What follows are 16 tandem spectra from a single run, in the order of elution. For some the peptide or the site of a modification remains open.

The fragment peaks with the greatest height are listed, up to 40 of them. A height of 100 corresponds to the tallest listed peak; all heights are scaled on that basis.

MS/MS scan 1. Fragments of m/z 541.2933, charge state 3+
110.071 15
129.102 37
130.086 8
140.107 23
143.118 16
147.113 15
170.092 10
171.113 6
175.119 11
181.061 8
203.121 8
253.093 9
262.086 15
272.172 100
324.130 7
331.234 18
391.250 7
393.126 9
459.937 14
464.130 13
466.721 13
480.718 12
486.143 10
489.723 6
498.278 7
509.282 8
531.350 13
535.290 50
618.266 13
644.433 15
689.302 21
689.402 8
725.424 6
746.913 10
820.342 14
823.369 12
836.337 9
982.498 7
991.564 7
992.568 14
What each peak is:
147.113	y1
331.234	y2
531.350	y4
644.433	y5
391.250	y6^2
689.402	y12^2
459.937	y12^3
746.913	y13^2
498.278	y13^3
489.723	b9^2
129.102	y1-H2O
130.086	y1-NH3
823.369	b8-H2O
480.718	b9-H2O^2
535.290	parent-H2O^3
110.071	H immonium
Peptide call: EDSQRPGAHLTVK(prop)K
Chance of being right: 0.90
Formula: C69H116N22O23; Calculated mass: 1620.8584 Da; Precursor mass error: -0.2 ppm; Explained intensity: 41%

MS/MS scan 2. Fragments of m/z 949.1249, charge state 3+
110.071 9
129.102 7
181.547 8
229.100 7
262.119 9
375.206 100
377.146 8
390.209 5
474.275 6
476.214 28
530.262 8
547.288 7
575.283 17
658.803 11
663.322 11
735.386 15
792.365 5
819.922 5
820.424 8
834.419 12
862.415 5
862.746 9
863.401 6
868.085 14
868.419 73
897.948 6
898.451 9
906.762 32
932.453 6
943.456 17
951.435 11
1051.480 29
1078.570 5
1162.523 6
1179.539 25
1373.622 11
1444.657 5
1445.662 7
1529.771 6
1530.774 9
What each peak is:
390.209	y4
663.322	y6
792.365	y7
863.401	y8
1051.480	y10
1179.539	y11
658.803	y12^2
1373.622	y13
1444.657	y14
868.085	y24^3
1529.771	b14
897.948	b16^2
1162.523	y11-NH3
943.456	parent-NH3^3
110.071	H immonium
898.451	b16^2 M+1
1445.662	y14 M+1
1530.774	b14 M+1
Peptide call: KN(deam)NRQPYAVSELAGHQTSAESWGTGR
Chance of being right: 0.40
Next best: KNN(deam)RQPYAVSELAGHQTSAESWGTGR, probability 0.40; anything else, probability 0.20
The doubt is over which residue is modified.

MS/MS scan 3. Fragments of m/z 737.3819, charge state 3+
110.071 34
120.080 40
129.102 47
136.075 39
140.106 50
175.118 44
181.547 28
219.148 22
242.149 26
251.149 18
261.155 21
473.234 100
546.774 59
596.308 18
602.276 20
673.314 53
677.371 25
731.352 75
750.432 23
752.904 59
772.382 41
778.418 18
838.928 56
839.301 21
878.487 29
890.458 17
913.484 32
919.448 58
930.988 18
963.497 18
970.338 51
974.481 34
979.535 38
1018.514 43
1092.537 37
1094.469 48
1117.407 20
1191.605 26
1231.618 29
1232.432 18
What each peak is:
261.155	y2
473.234	y4
602.276	y5
673.314	y6
772.382	y7
919.448	y8
1018.514	y9
251.149	b2
677.371	b5
778.418	b6
963.497	b8
1092.537	b9
546.774	b9^2
1191.605	b10
596.308	b10^2
129.102	y1-H2O
110.071	H immonium
120.080	F immonium
Peptide call: LHNQK(prop)TGQEVVFVAEPDNK as its M+1 isotope
Chance of being right: 0.90
Formula: C97H153N27O32; Calculated mass: 2208.1175 Da; Explained intensity: 46%

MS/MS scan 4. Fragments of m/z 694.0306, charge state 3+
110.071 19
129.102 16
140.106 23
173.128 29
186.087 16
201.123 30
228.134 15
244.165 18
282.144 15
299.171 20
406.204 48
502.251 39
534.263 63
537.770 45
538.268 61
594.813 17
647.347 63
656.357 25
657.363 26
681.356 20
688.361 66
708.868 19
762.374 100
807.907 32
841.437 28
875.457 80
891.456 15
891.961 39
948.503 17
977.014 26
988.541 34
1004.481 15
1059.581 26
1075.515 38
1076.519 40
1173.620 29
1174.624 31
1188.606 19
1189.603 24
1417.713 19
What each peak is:
406.204	y4
534.263	y5
647.347	y6
762.374	y7
875.457	y8
988.541	y9
1059.581	y10
1173.620	y11
891.456	y16^2
186.087	b2
299.171	b3
282.144	b3-NH3
681.356	b6-H2O
1004.481	b9-NH3
502.251	b9-H2O^2
1075.515	b10-NH3
537.770	b10-H2O^2
1188.606	b11-NH3
688.361	parent-NH3^3
110.071	H immonium
1076.519	b10-NH3 M+1
1174.624	y11 M+1
1189.603	b11-NH3 M+1
Peptide call: QGLTK(prop)DAHNALLDIQSSGR
Chance of being right: 0.85
Next best: anything else, probability 0.15
Formula: C87H146N28O31; Calculated mass: 2079.0709 Da; Precursor mass error: -0.4 ppm; Explained intensity: 66%

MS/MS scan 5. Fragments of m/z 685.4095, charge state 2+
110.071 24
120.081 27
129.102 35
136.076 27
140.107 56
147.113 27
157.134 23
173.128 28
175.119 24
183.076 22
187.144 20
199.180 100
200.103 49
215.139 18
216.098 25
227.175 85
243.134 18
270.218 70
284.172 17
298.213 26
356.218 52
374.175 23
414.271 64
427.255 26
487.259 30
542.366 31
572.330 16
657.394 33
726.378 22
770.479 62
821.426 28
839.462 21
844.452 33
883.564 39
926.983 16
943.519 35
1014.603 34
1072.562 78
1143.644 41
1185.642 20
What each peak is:
147.113	y1
414.271	y4
542.366	y5
657.394	y6
770.479	y7
883.564	y8
1014.603	y9
1143.644	y10
572.330	y10^2
227.175	b2
356.218	b3
487.259	b4
129.102	y1-H2O
199.180	a2
215.139	internal-LE-CO
243.134	internal-LE
374.175	internal-LEM
Peptide call: LLEMILN(deam)KPGLK
Chance of being right: 0.99
Formula: C63H112N14O17S; Calculated mass: 1368.8051 Da; Precursor mass error: -0.4 ppm; Explained intensity: 50%

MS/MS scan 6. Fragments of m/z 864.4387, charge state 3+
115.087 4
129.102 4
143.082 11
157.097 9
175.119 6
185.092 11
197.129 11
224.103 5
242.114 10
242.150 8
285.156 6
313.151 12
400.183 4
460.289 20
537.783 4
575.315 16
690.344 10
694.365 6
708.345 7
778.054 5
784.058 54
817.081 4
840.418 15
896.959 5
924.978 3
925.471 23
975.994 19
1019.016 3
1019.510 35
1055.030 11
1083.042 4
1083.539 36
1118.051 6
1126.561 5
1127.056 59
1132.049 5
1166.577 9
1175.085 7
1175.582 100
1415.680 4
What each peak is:
175.119	y1
690.344	y5
537.783	y8^2
694.365	y11^2
840.418	y13^2
896.959	y14^2
925.471	y15^2
975.994	y16^2
1019.510	y17^2
1055.030	y18^2
1083.539	y19^2
1127.056	y20^2
1175.582	y21^2
784.058	y21^3
817.081	y22^3
143.082	b2
242.150	b3
1118.051	y20-H2O^2
1166.577	y21-H2O^2
115.087	a2
157.097	internal-PS-CO
185.092	internal-PS
197.129	internal-VP
224.103	internal-PSG-H2O
242.114	internal-PSG
313.151	internal-PSGA
400.183	internal-PSGAS
Peptide call: AAVPSGASTGIYEALELRDNDK(cam)TR
Chance of being right: 0.60
Next best: AAVPSGASTGIYEALELRDND(cam)KTR, probability 0.10; anything else, probability 0.30
The doubt is over which residue is modified.

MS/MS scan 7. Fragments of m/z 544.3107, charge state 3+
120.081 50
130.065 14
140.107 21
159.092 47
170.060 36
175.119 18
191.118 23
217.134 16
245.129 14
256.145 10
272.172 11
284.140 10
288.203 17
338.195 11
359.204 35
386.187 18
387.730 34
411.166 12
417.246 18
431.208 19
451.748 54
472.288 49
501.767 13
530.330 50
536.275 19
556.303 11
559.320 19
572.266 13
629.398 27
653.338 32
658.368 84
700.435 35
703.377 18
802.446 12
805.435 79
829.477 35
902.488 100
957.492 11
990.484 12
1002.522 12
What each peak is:
175.119	y1
288.203	y2
417.246	y3
530.330	y4
629.398	y5
700.435	y6
829.477	y7
703.377	b6
802.446	b7
1002.522	b9
501.767	b9^2
658.368	y11-NH3^2
120.081	F immonium
Peptide call: K(prop)GGKEFVEAVLELR
Chance of being right: 0.60
Next best: KGGK(prop)EFVEAVLELR, probability 0.25; anything else, probability 0.15
The doubt is over which residue is modified.

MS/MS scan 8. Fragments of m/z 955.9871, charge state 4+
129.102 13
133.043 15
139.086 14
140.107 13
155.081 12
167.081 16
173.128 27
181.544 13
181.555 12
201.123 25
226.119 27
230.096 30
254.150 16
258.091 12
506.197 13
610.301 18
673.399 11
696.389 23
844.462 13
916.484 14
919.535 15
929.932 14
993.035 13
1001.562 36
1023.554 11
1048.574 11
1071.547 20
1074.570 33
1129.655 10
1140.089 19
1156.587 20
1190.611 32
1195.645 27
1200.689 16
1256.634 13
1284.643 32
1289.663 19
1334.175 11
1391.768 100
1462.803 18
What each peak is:
673.399	y5
919.535	y7
1048.574	y8
1195.645	y9
1391.768	y11
696.389	y11^2
1462.803	y12
844.462	y14^2
916.484	y16^2
1023.554	y18^2
258.091	b2
610.301	b6
129.102	y1-H2O
929.932	b17-H2O^2
133.043	a1
230.096	a2
155.081	internal-PG
173.128	internal-TV-CO
201.123	internal-TV
226.119	internal-PQ
254.150	internal-PGV
Peptide call: C(cam)PPGVVPAC(cam)HNSK(prop)DTVTISGPQAPVFEFVEQLRK
Chance of being right: 0.40
Next best: anything else, probability 0.60

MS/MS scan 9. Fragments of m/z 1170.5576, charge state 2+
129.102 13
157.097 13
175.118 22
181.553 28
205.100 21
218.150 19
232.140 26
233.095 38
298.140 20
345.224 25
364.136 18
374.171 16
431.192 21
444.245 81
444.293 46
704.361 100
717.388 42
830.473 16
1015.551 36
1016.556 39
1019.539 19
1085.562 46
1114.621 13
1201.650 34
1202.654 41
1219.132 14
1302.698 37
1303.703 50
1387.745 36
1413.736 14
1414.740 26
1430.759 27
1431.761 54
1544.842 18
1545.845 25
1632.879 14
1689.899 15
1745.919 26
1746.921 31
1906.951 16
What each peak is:
175.118	y1
232.140	y2
345.224	y3
444.293	y4
717.388	y7
830.473	y8
1015.551	y10
1114.621	y11
1201.650	y12
1302.698	y13
233.095	b2
364.136	b3
1413.736	y14-H2O
205.100	a2
1016.556	y10 M+1
1202.654	y12 M+1
1303.703	y13 M+1
Peptide call: TMMAC(cam)GGSIQ(deam)TSVNALSADVLGR
Chance of being right: 0.70
Next best: TMMAC(cam)GGSIQTSVNALSADVLGR as its M+1 isotope, probability 0.25
Either deamidation, or the instrument picked a heavier isotope.

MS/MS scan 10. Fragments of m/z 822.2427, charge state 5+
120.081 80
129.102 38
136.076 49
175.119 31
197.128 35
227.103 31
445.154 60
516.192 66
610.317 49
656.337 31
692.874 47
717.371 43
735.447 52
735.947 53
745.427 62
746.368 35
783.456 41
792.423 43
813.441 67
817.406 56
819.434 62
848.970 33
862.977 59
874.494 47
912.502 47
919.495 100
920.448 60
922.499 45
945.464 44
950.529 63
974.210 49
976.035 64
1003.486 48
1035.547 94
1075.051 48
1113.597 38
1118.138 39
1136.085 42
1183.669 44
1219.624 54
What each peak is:
735.947	y12^2
1118.138	y19^2
783.456	y20^3
874.494	y22^3
950.529	y24^3
974.210	y25^3
945.464	b10
129.102	y1-H2O
227.103	b2-NH3
136.076	Y immonium
Peptide call: KDGNASGTTLLEALDC(cam)ILPPTRPTDKPLRLPLQ(deam)DVYK
Chance of being right: 0.40
Next best: anything else, probability 0.60

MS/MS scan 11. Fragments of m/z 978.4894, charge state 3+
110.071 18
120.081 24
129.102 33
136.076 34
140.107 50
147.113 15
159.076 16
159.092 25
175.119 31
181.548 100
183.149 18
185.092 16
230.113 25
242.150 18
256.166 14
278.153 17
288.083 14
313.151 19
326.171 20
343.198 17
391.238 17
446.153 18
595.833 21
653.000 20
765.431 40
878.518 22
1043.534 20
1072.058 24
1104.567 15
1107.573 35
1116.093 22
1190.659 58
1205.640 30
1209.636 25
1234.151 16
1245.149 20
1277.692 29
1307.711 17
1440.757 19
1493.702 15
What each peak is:
147.113	y1
278.153	y2
391.238	y3
765.431	y7
878.518	y8
1190.659	y11
595.833	y11^2
1277.692	y12
1440.757	y13
1209.636	y21^2
1245.149	y22^2
159.076	b2
1493.702	b14
129.102	y1-H2O
185.092	internal-SP
242.150	internal-QI
313.151	internal-PSQ
110.071	H immonium
120.081	F immonium
136.076	Y immonium
159.092	W immonium
Peptide call: ASNGDAWVEAHGK(cam)LYSPSQIGAFVLMK
Chance of being right: 0.30
Next best: ASNGDAWVEAH(cam)GKLYSPSQIGAFVLMK, probability 0.05; anything else, probability 0.65
The doubt is over which residue is modified.

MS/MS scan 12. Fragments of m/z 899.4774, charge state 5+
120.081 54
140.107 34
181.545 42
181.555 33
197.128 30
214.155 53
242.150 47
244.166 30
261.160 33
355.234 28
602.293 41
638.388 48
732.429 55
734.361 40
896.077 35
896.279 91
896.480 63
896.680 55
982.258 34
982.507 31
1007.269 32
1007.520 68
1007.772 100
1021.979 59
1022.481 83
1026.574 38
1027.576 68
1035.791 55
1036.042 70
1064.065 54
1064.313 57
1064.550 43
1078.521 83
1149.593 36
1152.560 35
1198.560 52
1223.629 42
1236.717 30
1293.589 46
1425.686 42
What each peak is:
1149.593	y19^2
242.150	b2
355.234	b3
1026.574	b9
214.155	a2
896.077	parent-NH3^5
120.081	F immonium
896.279	parent-NH3^5 M+1
896.480	parent-NH3^5 M+2
896.680	parent-NH3^5 M+3
Peptide call: QLLLTADDRVNPC(cam)IGGVILFHETLYQKADDGRPFPQVIK(prop)
Chance of being right: 0.15
Next best: QLLLTADDRVNPC(cam)IGGVILFHETLYQK(prop)ADDGRPFPQVIK, probability 0.10; anything else, probability 0.75
The doubt is over which residue is modified.

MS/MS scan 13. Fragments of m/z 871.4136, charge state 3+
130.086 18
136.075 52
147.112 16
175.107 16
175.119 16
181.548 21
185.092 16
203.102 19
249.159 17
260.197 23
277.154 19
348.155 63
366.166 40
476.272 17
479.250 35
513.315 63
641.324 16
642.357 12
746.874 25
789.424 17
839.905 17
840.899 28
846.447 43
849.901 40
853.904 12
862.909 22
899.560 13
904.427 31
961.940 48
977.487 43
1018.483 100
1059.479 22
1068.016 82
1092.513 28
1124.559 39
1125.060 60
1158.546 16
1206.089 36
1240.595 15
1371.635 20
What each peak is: no ion series assigned
Peptide call: unassigned

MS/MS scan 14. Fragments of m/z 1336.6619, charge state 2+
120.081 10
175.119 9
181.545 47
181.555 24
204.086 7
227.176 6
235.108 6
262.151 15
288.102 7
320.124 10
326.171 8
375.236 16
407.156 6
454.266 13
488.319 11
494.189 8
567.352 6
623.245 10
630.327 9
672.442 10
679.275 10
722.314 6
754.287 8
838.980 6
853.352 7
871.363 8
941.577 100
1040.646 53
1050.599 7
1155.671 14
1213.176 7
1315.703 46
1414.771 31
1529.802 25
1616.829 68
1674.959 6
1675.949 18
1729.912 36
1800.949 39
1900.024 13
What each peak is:
175.119	y1
262.151	y2
375.236	y3
488.319	y4
672.442	y5
941.577	y8
1040.646	y9
1155.671	y10
1315.703	y11
1414.771	y12
1529.802	y13
1616.829	y14
1729.912	y15
1800.949	y16
1900.024	y17
871.363	b8
288.102	b3-H2O
754.287	b7-H2O
853.352	b8-H2O
227.176	internal-II
235.108	internal-SF
320.124	internal-FGD
407.156	internal-SFGD
454.266	internal-PTAK(prop)
567.352	internal-PTAK(prop)I
120.081	F immonium
Peptide call: MSSFGDFVALSDVC(cam)DVPTAK(prop)IISR as its M+1 isotope
Chance of being right: 0.90
Formula: C117H187N29O38S2; Calculated mass: 2670.3033 Da; Explained intensity: 77%

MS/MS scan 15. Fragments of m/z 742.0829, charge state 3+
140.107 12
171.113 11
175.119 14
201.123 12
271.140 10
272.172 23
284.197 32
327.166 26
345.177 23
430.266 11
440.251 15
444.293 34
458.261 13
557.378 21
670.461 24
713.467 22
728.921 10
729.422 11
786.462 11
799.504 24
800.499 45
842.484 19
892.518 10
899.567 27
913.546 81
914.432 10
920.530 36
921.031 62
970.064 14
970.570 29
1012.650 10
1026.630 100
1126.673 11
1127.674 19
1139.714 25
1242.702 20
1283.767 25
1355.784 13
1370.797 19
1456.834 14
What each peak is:
175.119	y1
713.467	y6
800.499	y7
899.567	y8
1012.650	y9
914.432	b8
Peptide call: IMLNTPEDVQALVSGK(prop)LALR
Chance of being right: 0.40
Next best: anything else, probability 0.60

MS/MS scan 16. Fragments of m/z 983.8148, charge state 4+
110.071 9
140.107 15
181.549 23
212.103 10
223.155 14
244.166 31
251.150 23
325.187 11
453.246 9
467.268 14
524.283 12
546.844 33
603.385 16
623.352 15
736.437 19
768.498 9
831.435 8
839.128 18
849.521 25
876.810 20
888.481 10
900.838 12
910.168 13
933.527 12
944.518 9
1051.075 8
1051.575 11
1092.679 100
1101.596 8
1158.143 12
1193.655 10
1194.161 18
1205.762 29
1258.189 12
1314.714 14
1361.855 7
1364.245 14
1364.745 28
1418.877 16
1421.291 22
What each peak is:
244.166	y2
768.498	y7
1092.679	y10
546.844	y10^2
1205.762	y11
603.385	y11^2
1361.855	y13
1418.877	y14
251.150	b2
933.527	b8
467.268	b8^2
831.435	b14^2
944.518	b16^2
1051.075	b19^2
1101.596	b20^2
1158.143	b21^2
1193.655	b22^2
1314.714	b25^2
876.810	b25^3
1364.245	b26^2
223.155	a2
212.103	internal-PN
325.187	internal-LPN
453.246	internal-PNIQ
524.283	internal-PNIQA
623.352	internal-PNIQAV
110.071	H immonium
1051.575	b19^2 M+1
1194.161	b22^2 M+1
1364.745	b26^2 M+1
Peptide call: HLQLAVRN(deam)DEELNKLLGGVTIAQGGVLPNIQAVLLPK
Chance of being right: 0.30
Next best: HLQLAVRNDEELN(deam)KLLGGVTIAQGGVLPNIQAVLLPK, probability 0.05; anything else, probability 0.65
The doubt is over which residue is modified.

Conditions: Species in the dataset: Escherichia coli and Homo sapiens. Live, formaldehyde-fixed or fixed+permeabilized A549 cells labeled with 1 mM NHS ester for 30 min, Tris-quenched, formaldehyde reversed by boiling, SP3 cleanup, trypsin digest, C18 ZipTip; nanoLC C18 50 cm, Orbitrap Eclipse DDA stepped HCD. Peptides were produced with trypsin as the protease. Peptides were fragmented with HCD and the spectra were recorded on Orbitrap Eclipse.